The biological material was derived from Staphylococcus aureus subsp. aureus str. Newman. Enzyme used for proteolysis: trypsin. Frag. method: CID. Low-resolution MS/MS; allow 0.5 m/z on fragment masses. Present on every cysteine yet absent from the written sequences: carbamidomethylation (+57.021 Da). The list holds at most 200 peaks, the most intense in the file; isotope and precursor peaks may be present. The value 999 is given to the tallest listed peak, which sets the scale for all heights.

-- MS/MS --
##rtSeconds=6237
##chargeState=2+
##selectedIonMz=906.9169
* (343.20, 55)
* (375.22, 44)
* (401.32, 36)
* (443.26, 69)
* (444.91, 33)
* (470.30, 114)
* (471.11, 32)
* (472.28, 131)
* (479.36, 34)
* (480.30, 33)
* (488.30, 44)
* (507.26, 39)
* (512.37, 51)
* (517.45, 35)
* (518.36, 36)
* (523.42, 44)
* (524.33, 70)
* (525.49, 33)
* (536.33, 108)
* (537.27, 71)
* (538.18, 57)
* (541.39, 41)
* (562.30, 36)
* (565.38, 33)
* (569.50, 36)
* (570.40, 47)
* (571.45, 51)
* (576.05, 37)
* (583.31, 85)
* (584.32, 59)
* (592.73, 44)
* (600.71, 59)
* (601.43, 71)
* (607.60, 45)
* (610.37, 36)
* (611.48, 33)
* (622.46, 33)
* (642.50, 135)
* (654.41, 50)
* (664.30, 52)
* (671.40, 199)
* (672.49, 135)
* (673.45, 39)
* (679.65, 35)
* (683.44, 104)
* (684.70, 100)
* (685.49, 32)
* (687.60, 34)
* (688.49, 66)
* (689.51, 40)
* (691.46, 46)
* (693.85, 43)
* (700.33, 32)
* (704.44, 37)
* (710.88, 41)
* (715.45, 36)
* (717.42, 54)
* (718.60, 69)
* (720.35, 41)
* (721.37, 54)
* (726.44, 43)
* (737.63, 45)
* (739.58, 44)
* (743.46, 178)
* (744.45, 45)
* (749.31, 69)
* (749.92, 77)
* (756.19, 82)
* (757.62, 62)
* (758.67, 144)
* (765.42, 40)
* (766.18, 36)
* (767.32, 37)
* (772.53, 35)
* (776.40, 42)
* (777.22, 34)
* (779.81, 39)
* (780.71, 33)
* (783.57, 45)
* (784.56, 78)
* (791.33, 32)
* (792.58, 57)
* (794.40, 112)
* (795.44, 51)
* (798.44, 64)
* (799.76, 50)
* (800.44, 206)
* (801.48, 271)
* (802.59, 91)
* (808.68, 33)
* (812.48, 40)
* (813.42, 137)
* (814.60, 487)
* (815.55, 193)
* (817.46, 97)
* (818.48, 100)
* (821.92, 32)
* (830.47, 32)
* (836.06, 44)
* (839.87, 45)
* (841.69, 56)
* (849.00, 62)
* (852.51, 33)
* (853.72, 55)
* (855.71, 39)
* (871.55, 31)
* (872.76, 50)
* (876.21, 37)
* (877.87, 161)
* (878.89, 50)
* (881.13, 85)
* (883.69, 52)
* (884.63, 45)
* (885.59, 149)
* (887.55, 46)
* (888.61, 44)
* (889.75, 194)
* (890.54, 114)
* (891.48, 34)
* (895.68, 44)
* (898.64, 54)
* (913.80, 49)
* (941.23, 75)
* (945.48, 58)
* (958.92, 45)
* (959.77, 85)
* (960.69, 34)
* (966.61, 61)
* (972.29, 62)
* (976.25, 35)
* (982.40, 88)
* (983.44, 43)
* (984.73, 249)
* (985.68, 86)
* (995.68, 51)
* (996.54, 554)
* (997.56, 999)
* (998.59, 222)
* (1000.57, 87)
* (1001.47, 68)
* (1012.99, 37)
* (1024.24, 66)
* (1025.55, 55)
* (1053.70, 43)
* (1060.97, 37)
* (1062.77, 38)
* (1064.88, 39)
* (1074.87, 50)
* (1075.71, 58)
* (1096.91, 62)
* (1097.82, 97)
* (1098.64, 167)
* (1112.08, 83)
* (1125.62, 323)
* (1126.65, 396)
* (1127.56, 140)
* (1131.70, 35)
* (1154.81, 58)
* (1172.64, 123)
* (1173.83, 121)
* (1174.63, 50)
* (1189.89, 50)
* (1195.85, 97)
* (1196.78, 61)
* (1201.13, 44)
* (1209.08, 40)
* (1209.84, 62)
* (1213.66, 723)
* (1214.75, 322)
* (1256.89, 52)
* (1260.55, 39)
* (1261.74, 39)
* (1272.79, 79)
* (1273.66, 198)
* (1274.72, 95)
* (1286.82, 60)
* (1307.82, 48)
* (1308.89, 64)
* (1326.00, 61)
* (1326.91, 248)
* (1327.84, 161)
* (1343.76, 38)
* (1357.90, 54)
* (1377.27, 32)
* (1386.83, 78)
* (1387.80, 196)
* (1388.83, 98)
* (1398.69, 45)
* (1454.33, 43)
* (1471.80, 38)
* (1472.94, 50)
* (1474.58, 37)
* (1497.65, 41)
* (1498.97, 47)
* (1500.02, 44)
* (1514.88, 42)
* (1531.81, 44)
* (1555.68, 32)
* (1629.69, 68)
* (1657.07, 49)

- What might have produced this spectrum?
  ANLQNFEPSEFGYMR[+10.0083]
P(correct): 99%

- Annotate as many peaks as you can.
  y3 = 479.36; b5-NH3 = 524.33; b5-NH3 iso1 = 525.49; y4 = 536.33; b5 = 541.39; b6-NH3 = 671.40; y5 = 683.44; y6-H2O = 794.40; y6-H2O iso1 = 795.44; b7-NH3 = 800.44; y6 = 812.48; y13++ = 814.60; b7 = 817.46; y8 = 996.54; y9 = 1125.62; b11-NH3 = 1260.55; b11-NH3 iso1 = 1261.74

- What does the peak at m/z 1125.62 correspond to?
  The signal at m/z 1125.62 is annotated y9: the last 9 residues (EPSEFGYMR), charge 1+.

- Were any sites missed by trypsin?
  None present.